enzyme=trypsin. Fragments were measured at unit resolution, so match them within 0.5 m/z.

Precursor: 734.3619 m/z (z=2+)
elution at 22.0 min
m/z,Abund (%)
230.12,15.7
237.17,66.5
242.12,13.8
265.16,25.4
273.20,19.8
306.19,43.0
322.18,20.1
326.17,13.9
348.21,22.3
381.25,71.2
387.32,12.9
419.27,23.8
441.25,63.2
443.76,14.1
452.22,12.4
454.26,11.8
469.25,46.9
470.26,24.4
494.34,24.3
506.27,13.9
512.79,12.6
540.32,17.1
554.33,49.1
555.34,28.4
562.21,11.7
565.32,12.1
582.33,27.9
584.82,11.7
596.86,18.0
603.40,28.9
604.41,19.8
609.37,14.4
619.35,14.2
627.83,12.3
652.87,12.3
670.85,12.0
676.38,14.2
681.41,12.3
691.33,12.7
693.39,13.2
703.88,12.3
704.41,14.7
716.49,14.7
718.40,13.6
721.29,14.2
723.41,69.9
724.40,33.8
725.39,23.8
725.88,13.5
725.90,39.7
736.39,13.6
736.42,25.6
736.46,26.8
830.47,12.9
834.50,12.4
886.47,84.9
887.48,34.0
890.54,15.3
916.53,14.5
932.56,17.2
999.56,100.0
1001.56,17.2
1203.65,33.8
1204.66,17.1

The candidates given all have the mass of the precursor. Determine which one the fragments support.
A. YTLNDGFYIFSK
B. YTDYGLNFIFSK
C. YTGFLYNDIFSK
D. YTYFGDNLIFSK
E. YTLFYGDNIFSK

C - YTGFLYNDIFSK. Matched b and y ions: 5 for A, 5 for B, 13 for C, 6 for D and 6 for E.

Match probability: 99%
Peak identities: [(381.25, "y3"), (494.34, "y4"), (609.37, "y5"), (723.41, "y6"), (886.47, "y7"), (443.76, "y7 2+"), (999.56, "y8"), (1203.65, "y10"), (652.87, "y11 2+"), (265.16, "b2"), (322.18, "b3"), (469.25, "b4"), (582.33, "b5"), (237.17, "a2"), (441.25, "a4"), (554.33, "a5"), (724.40, "y6 13C"), (887.48, "y7 13C"), (1204.66, "y10 13C")]